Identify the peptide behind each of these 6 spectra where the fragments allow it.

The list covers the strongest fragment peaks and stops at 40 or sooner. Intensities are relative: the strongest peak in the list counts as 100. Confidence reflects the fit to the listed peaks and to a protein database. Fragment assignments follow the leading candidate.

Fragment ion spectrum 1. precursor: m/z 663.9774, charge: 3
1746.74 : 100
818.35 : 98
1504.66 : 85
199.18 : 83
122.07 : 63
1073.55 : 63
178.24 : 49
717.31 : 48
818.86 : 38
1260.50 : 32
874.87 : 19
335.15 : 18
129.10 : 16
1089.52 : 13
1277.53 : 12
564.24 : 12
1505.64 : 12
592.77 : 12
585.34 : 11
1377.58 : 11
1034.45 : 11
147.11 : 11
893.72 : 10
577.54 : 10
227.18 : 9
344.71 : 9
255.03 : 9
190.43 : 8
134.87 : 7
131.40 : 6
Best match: unknown

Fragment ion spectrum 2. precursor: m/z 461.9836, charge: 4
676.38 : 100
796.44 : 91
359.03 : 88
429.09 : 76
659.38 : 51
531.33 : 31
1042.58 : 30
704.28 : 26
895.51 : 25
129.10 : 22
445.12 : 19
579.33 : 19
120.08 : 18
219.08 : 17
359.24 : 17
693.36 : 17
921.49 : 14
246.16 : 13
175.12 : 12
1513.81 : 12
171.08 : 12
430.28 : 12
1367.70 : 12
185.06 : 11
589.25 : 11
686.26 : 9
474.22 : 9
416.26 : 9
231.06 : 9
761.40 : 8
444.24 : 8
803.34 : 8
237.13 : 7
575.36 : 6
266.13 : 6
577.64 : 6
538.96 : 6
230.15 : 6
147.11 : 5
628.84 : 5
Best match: no peptide assigned

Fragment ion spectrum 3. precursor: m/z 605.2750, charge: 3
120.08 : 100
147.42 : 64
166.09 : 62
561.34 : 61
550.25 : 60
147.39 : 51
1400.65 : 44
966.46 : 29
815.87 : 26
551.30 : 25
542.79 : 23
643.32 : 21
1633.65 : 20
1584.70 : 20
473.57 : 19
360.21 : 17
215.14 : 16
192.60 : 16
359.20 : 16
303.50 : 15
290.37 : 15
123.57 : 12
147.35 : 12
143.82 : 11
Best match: not identified

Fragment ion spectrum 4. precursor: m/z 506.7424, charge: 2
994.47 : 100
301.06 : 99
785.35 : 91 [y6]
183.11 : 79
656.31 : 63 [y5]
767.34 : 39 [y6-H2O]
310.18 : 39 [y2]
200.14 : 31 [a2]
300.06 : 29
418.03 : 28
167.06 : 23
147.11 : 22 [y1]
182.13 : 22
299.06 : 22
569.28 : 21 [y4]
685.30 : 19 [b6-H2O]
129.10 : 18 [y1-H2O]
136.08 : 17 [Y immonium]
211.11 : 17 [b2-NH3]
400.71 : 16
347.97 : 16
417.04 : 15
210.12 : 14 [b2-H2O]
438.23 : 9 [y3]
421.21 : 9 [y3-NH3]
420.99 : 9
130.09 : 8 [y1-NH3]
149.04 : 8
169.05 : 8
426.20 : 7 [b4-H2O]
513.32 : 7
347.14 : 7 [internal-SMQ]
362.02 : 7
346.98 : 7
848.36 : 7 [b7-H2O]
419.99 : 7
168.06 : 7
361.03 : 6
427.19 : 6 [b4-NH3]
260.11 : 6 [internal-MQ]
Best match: QVESMQYK
Estimated confidence: very high
Close rivals: none in contention
Modifications: none; Molecular formula: C43H69N11O15S; Error: +0.7 ppm; Source protein: Titin homolog (LOC113500926, A0A7E5WB68)

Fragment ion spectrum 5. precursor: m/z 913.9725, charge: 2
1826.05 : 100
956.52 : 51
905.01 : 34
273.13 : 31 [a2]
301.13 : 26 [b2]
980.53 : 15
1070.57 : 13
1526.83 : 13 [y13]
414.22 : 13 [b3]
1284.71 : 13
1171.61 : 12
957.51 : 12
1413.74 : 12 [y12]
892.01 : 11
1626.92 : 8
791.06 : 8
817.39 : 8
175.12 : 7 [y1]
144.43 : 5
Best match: YHISRKVWESHASAR
Estimated confidence: high
Close rivals: none in contention
Modifications: none; Molecular formula: C81H123N27O22; Error: -1.7 ppm; Source protein: SFRICE_016469 (SFRICE_016469, A0A2H1VPH4)

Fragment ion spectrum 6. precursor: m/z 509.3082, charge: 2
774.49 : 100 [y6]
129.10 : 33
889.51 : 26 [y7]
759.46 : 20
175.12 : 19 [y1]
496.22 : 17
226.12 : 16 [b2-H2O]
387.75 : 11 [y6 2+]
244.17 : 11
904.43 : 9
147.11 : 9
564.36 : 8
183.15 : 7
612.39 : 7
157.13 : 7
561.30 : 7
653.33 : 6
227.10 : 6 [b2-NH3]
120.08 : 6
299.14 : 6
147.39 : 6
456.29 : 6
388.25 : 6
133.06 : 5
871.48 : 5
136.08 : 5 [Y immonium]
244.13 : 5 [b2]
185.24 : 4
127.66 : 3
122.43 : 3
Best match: KDPLYILR
Estimated confidence: high
Close rivals: none in contention
Modifications: none; Molecular formula: C48H80N12O12; Error: -0.0 ppm; Source protein: Unconventional myosin-IXa-like isoform X1 (LOC113503375, A0A7E5WK61)

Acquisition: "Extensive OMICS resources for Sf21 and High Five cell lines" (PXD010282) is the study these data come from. The study covers Spodoptera frugiperda and Trichoplusia ni. The protease here was trypsin. Fragment m/z values are singly charged equivalents where a charge could be assigned, and as recorded otherwise.